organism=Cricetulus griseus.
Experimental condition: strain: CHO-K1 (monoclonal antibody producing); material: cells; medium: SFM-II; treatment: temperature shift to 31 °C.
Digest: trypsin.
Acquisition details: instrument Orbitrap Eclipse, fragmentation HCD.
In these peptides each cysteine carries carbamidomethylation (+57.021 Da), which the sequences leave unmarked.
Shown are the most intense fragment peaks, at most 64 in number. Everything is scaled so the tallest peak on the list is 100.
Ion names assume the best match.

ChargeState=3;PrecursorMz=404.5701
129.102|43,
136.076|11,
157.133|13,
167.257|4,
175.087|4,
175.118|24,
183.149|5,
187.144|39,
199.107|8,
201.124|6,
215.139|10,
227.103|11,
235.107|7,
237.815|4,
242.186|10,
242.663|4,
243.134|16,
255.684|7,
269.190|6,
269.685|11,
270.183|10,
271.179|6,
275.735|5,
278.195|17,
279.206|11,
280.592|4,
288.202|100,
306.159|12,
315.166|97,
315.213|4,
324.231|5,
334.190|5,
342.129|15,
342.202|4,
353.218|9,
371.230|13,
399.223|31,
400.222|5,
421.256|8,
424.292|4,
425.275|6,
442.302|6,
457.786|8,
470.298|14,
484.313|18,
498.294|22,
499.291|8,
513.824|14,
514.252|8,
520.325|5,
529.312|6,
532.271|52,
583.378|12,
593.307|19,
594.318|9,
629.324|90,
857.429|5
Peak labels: 175.118: y1 | 199.107: int. PE-CO | 215.139: int. LE-CO | 227.103: int. PE | 242.186: b2 | 242.663: b4++ | 243.134: int. LE | 271.179: y2-NH3 | 288.202: y2 | 306.159: y5-H2O++ | 315.166: y5++ | 342.129: int. PED | 342.202: int. LEV | 353.218: int. KLE-H2O | 371.230: int. KLE | 470.298: int. KLEV | 484.313: b4 | 532.271: y4 | 583.378: b5 | 629.324: y5 | 857.429: y7
Interpretation: IKLEVPEDLR, probability 99%
Elemental formula: C54H94N14O17; Precursor mass error: -3.0 ppm; Observed mass: 1210.688 Da; Order not fixed by the main ion series: I1-K2, E7-D8